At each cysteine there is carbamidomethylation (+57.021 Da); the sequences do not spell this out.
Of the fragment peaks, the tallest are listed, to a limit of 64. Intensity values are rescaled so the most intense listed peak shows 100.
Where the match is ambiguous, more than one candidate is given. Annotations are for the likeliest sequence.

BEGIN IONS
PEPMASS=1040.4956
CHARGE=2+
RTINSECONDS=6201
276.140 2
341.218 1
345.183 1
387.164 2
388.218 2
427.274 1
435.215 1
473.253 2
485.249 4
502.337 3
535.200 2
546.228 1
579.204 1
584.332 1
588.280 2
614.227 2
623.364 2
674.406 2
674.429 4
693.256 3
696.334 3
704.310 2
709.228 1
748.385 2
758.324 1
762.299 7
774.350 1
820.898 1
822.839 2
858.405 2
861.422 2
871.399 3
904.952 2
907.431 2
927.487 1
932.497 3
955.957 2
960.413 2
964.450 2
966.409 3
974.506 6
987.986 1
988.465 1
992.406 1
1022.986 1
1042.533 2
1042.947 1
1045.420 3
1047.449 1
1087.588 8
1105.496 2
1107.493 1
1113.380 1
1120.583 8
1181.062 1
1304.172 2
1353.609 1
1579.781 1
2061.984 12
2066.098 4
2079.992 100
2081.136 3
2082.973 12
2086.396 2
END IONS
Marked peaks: 502.337 is y4, 674.429 is y6 +TA, 932.497 is y8 +EE, 1120.583 is y10 +ST, 1579.781 is y14, 341.218 is b4, 588.280 is b6 +CS, 774.350 is b8 +DA, 960.413 is b9 +W, 1047.449 is b10 +S, 2079.992 is parent
Top hit: LGVACSDAWSTEETATLLR (0.90)
Mass error: -8.5 ppm
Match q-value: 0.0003
Another precursor seems to contribute: DLDSEMAMVLINYVYFR [z=2] - 485.249 is y3, 762.299 is b7, 861.422 is y6, 974.506 is y7, 992.406 is b9, 1087.588 is y8, 1105.496 is b10

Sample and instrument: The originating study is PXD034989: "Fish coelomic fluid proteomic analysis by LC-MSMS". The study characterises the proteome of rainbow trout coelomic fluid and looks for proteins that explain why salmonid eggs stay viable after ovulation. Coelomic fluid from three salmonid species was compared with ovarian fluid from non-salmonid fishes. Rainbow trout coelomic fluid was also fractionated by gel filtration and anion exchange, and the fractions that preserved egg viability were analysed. Enzymatic digestion was performed using trypsin. The measurements were made on timsTOF Pro.